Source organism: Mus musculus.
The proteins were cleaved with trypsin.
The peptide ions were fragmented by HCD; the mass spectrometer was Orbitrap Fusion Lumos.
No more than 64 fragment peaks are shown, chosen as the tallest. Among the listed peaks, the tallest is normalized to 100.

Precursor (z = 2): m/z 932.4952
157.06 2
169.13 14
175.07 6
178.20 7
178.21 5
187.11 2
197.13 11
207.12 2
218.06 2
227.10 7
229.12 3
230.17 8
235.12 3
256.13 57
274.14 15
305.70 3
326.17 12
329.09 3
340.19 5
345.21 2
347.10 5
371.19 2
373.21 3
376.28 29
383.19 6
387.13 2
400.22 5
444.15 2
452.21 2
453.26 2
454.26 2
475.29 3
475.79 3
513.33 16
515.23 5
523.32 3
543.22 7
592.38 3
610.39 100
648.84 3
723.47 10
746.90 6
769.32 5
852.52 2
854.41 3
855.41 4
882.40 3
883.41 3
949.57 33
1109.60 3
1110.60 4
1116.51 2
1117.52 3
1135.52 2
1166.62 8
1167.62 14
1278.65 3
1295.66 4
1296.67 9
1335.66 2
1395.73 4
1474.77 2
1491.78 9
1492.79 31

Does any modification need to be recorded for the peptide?
Yes. Modification list: carbamidomethylation on C9 and a TMT 6/10/11-plex tag on K15.

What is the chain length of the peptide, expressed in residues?
It has 15 residues.

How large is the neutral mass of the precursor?
By the relation M = (m/z − 1.00728) × 2, M is 1862.976 Da.

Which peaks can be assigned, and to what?
157.06: b(2)-H2O; 169.13: int VP-CO; 175.07: b(2); 187.11: int SV; 197.13: int VP; 207.12: int PH-CO; 218.06: int GC[Carbamidomethyl]; 227.10: int PE; 229.12: int VE; 230.17: tag ion; 235.12: int PH; 256.13: b(3)-H2O; 274.14: b(3); 326.17: int PVE; 329.09: int EGC[Carbamidomethyl]-H2O; 340.19: int PEL; 345.21: a(4); 347.10: int EGC[Carbamidomethyl]; 373.21: b(4); 376.28: y(1); 383.19: int PVEG; 387.13: int C[Carbamidomethyl]PE; 444.15: int EGC[Carbamidomethyl]P; 513.33: y(2); 543.22: int PVEGC[Carbamidomethyl]; 592.38: y(3)-H2O; 610.39: y(3); 723.47: y(4); 852.52: y(5); 949.57: y(6); 1109.60: y(7); 1110.60: y(7) iso1; 1166.62: y(8); 1295.66: y(9); 1474.77: y(11)-NH3; 1491.78: y(11)

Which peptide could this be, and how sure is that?
SSVVPVEGC[Carbamidomethyl]PELPHK[TMT6plex] (high)

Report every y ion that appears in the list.
y1, y2, y3, y4, y5, y6, y7, y8, y9 and y11.

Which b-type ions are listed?
b2, b3 and b4.